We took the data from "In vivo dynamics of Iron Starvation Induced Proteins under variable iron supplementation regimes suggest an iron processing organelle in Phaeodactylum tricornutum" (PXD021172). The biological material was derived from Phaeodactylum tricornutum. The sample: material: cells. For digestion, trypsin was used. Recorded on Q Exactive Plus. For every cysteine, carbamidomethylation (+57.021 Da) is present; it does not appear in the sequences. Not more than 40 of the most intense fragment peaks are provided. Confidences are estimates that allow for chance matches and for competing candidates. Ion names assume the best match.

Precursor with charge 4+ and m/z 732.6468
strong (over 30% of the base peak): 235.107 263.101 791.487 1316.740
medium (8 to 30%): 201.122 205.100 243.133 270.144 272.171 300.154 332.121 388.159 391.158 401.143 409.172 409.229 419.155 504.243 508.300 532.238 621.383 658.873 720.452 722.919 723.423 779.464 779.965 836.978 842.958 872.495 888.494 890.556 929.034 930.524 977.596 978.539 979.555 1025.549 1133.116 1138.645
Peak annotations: 272.171 y2 +PR; 409.229 y3 +H; 508.300 y4 +V; 621.383 y5 +L; 720.452 y6 +V; 791.487 y7 +A; 890.556 y8 +V; 977.596 y9 +S; 1316.740 y12 +PNQ; 658.873 y12(2+); 722.919 y13(2+) +K; 779.464 y14(2+) +I; 836.978 y15(2+) +D; 872.495 y16(2+) +A; 929.034 y17(2+) +L; 979.555 y18(2+) +T; 1133.116 y21(2+) +GSY; 263.101 b2 +DF; 332.121 b3-18; 419.155 b4-18; 532.238 b5-18; 235.107 a2; 201.122 internal SL; 300.154 internal LAD; 409.172 internal GSYT; 723.423 y13(2+) iso1; 779.965 y14(2+) iso1
Call: DFSSLLGSYTLADIKPNQSVAVLVHPR
How sure: 0.99
Modified residues: none; Chemical formula: C132H211N35O40; Theoretical neutral mass: 2926.5553 Da; Precursor error: +1.0 ppm; Intensity explained: 78%; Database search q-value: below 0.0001; Order not fixed by the main ion series: D1-F2, S3-L6, G7-Y9, P16-Q18, P26-R27